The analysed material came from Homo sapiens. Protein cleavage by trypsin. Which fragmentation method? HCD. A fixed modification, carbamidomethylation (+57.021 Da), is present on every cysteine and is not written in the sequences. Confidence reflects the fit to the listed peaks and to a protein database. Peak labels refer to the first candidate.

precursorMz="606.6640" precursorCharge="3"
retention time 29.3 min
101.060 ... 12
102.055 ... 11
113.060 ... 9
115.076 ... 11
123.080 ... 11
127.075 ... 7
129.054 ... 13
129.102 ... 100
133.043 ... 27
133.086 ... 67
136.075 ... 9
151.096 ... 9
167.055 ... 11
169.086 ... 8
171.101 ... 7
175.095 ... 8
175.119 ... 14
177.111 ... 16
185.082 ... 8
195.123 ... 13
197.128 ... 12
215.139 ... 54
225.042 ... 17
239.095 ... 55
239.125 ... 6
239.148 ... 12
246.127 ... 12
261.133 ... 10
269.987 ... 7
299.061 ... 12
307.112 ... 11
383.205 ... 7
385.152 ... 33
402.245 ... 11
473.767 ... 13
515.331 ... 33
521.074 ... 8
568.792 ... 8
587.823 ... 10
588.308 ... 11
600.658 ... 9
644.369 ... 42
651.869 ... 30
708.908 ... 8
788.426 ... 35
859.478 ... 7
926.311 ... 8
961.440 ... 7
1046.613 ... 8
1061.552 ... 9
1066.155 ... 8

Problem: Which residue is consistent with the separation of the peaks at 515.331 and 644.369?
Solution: Taking the difference yields 129.038, in agreement with glutamate (E), residue mass 129.043.

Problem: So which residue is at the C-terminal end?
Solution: Arginine, i.e. R.

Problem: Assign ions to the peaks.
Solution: y1 +R at 175.119, y3 +LN at 402.245, y4 +L at 515.331, y5 +E at 644.369, y8 2+ +SSK at 473.767, y9 +D at 1061.552, y10 2+ +L at 587.823, y11 2+ +K at 651.869, y13 2+ +CI at 788.426, b3-H2O at 385.152, a1 at 102.055, a2 at 215.139, p-H2O 3+ at 600.658, C(cam) immonium at 133.043

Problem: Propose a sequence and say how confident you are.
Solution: ELCIKLDSSKELLNR, almost certain

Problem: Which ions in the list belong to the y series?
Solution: y1, y3, y4, y5, y8, y9, y10, y11 and y13.